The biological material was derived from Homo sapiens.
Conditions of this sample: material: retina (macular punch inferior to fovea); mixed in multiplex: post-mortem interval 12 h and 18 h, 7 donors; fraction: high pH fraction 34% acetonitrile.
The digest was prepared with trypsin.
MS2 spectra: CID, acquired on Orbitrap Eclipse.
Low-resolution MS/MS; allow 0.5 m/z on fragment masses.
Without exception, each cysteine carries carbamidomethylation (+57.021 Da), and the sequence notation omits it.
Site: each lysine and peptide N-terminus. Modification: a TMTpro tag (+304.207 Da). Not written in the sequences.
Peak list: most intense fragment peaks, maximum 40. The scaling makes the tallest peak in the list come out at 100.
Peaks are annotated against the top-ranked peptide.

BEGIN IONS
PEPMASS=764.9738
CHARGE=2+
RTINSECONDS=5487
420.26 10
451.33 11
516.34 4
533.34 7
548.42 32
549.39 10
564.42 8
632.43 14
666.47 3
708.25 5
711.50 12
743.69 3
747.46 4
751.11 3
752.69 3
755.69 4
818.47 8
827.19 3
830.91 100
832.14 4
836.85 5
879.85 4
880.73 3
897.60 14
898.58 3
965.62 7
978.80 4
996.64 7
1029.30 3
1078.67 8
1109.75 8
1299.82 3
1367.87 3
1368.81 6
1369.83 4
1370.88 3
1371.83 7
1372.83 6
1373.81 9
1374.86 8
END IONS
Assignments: 451.33 = y1 +K; 564.42 = y2 +L; 711.50 = y3 +F; 897.60 = y4 +W; 996.64 = y5 +V; 1109.75 = y6 +I; 420.26 = b1 +D; 533.34 = b2 +I; 632.43 = b3 +V; 818.47 = b4 +W; 965.62 = b5 +F; 1078.67 = b6 +L; 516.34 = b2-NH3; 898.58 = y4 isotope
Leading candidate: DIVWFLK
Confidence: very strong, 99%
Error: +1.3 ppm
Matched intensity: 33%
Backbone bonds with an ion: 6 of 6
Source protein: Exportin-4 (XPO4, Q9C0E2)